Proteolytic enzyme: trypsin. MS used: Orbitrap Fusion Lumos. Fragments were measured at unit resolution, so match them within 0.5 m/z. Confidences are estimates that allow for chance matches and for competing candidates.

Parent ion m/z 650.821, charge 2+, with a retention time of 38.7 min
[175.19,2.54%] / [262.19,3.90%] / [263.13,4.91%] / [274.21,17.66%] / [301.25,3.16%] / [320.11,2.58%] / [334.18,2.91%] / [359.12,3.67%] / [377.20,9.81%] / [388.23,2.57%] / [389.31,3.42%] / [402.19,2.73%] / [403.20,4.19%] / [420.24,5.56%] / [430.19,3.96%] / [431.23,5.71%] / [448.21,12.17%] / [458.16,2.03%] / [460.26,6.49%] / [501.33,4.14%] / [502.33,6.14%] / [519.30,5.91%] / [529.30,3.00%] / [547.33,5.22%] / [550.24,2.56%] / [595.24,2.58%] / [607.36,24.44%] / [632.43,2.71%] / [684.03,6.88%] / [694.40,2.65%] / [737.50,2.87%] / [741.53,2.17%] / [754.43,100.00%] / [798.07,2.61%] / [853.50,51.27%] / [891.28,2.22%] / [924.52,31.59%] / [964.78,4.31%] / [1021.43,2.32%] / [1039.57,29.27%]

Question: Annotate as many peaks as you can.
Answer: 175.19 [y1], 274.21 [y2], 389.31 [y3], 460.26 [y4], 607.36 [y5], 754.43 [y6], 853.50 [y7], 924.52 [y8], 1039.57 [y9], 262.19 [b3], 377.20 [b4], 448.21 [b5], 547.33 [b6], 694.40 [b7], 737.50 [y6-NH3], 359.12 [b4-H2O], 430.19 [b5-H2O], 431.23 [b5-NH3], 529.30 [b6-H2O], 420.24 [a5], 519.30 [a6]

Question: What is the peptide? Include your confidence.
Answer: GGFDAVFFADVR - 99%

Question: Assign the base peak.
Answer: The identity of the m/z 754.43 peak is y6: the last 6 residues (FFADVR), charge 1+.

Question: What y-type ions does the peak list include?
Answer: y1, y2, y3, y4, y5, y6, y7, y8 and y9.